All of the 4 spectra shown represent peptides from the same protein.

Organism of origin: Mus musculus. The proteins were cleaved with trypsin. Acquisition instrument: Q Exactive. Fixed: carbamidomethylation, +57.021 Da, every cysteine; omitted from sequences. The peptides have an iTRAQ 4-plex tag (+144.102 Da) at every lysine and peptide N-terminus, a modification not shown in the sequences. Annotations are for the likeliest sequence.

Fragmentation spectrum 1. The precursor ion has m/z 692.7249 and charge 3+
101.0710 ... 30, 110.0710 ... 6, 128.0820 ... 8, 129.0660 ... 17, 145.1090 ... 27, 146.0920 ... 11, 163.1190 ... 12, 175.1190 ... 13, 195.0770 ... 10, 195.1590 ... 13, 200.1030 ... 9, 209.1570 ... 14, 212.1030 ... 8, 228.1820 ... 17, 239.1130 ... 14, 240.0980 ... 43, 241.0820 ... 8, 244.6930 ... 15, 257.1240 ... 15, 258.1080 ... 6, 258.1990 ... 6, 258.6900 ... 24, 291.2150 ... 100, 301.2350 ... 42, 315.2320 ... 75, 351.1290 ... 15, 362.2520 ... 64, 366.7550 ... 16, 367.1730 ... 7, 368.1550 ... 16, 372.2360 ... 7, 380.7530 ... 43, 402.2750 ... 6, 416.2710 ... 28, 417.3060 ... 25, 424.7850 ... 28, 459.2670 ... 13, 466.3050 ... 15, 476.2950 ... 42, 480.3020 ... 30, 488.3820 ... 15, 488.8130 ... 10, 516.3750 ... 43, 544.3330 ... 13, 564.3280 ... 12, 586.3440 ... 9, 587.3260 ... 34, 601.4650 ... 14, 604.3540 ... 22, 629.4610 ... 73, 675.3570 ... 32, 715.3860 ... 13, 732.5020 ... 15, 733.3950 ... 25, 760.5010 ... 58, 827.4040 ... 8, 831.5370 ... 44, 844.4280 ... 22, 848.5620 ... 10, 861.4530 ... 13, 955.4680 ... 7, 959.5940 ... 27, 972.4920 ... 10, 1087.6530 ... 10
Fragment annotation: 101.0710: imm(Q), 145.1090: intact tag, 200.1030: int AQ, 209.1570: b1^2, 240.0980: int QE-H2O, 257.1240: int QQ, 258.1080: int QE, 258.6900: b2^2, 291.2150: y1, 315.2320: b3^2, 362.2520: y2, 372.2360: b4-NH3^2, 380.7530: b4^2, 416.2710: b5^2, 417.3060: b1, 459.2670: y3-NH3, 476.2950: y3, 480.3020: b6^2, 488.3820: a2, 516.3750: b2, 544.3330: b7^2, 586.3440: y4-H2O, 587.3260: y4-NH3, 601.4650: a3, 604.3540: y4, 629.4610: b3, 715.3860: y5-H2O, 732.5020: a4, 733.3950: y5, 760.5010: b4, 831.5370: b5, 844.4280: y6-NH3, 861.4530: y6, 959.5940: b6, 972.4920: y7-NH3, 1087.6530: b7
Peptide: KVLMAQQQQEQNAK (confidence 99%)

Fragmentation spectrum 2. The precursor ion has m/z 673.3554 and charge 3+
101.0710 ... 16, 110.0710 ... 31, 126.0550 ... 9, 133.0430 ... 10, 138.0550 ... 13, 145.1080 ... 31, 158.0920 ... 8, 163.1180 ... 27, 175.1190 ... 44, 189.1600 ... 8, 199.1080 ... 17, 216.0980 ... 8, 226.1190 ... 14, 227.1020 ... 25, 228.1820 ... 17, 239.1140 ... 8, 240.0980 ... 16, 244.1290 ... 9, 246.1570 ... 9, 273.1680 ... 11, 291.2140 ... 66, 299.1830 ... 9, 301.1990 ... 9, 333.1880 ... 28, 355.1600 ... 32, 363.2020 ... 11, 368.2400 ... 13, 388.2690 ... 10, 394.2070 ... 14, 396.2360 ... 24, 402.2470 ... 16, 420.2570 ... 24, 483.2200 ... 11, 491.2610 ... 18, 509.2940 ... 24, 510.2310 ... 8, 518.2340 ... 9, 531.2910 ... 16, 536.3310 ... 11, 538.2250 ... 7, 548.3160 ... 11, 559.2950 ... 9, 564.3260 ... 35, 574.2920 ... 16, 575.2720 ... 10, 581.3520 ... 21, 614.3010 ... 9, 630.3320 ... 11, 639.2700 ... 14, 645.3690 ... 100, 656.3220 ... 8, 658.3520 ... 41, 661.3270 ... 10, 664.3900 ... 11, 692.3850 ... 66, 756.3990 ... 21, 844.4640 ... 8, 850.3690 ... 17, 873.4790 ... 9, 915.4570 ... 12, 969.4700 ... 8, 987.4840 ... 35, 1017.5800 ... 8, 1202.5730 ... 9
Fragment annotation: 101.0710: imm(Q), 145.1080: intact tag, 291.2140: y1, 299.1830: b2, 355.1600: int QPE, 363.2020: int PPPA, 368.2400: a3, 394.2070: int PPAQ, 396.2360: b3, 402.2470: y2-H2O, 420.2570: y2, 483.2200: int QPEQ, 491.2610: int PPPAQ, 531.2910: y3-NH3, 536.3310: a5, 548.3160: y3, 564.3260: b5, 645.3690: y4, 664.3900: a6, 692.3850: b6, 756.3990: y5-NH3, 844.4640: y6
Peptide: GPPPAQPEQQAQPQEK (confidence 99%)

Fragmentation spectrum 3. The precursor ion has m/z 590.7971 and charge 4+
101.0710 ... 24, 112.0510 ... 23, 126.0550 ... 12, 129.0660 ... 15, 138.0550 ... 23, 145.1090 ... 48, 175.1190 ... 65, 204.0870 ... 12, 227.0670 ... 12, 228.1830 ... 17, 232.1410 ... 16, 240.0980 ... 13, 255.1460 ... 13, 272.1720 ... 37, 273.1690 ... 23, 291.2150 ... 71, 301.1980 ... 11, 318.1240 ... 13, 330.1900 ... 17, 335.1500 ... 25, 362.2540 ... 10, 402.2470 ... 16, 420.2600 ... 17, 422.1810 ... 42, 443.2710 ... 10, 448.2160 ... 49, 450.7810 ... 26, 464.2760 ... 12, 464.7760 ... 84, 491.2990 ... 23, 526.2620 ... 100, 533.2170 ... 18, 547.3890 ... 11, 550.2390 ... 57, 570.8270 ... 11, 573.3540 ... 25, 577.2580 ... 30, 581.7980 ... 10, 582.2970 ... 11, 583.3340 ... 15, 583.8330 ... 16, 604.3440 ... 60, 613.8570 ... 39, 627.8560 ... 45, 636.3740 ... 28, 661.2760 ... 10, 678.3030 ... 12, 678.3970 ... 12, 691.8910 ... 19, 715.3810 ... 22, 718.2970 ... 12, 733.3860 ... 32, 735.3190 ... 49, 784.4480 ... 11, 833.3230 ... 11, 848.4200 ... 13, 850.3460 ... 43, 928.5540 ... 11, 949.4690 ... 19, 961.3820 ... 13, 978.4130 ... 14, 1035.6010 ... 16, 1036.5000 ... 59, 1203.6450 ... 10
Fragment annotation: 101.0710: imm(Q), 145.1090: intact tag, 175.1190: y1, 273.1690: b1, 318.1240: y2-NH3, 330.1900: b2, 335.1500: y2, 422.1810: y3, 464.7760: b6^2, 533.2170: y4-NH3, 550.2390: y4, 583.3340: b9-H2O^2, 583.8330: b9-NH3^2, 627.8560: b10^2, 661.2760: y5-NH3, 678.3030: y5, 691.8910: b11^2, 718.2970: y6-NH3, 735.3190: y6, 833.3230: y7-NH3, 850.3460: y7, 928.5540: b6, 961.3820: y8-NH3, 978.4130: y8
Peptide: QGPQTKPTGAQQDGQQSCR (confidence 99%)

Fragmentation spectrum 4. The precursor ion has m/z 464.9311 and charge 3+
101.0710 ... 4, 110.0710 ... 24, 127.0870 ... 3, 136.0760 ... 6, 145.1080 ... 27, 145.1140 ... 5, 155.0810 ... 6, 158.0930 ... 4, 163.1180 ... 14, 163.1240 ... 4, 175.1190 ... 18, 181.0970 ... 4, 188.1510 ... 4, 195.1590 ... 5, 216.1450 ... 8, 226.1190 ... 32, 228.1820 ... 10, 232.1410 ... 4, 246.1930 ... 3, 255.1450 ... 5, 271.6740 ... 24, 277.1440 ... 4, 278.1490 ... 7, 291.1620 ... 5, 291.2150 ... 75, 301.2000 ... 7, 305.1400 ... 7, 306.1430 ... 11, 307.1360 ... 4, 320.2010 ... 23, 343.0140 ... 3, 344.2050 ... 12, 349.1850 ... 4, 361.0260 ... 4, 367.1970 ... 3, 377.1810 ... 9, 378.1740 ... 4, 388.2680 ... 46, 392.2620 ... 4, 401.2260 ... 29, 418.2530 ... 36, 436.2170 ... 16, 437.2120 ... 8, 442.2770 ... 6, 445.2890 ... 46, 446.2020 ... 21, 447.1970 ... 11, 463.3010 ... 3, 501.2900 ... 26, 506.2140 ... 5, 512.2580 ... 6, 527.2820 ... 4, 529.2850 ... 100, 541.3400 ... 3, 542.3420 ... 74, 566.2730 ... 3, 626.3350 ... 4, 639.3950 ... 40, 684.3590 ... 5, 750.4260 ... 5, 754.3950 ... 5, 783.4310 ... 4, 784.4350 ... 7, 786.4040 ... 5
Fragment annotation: 101.0710: imm(Q), 127.0870: int PG-CO, 145.1080: intact tag, 155.0810: int PG, 188.1510: a1, 216.1450: b1, 226.1190: int QP, 271.6740: y4^2, 291.2150: y1, 320.2010: y5^2, 344.2050: b2, 349.1850: int PPGP, 388.2680: y2, 401.2260: b3, 445.2890: y3, 501.2900: a4, 512.2580: b4-NH3, 529.2850: b4, 542.3420: y4, 626.3350: b5, 639.3950: y5, 750.4260: y6-NH3, 754.3950: b6
Peptide: AQGQPQPPGPK (confidence 99%)

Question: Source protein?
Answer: Coiled coil domain containing 200 (Ccdc200, A0A1B0GSX1).

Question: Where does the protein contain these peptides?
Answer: KVLMAQQQQEQNAK (20-33), GPPPAQPEQQAQPQEK (68-83), AQGQPQPPGPK (84-94), QGPQTKPTGAQQDGQQSCR (118-136).

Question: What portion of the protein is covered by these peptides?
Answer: They cover 35% of the protein, 60 of its 172 residues.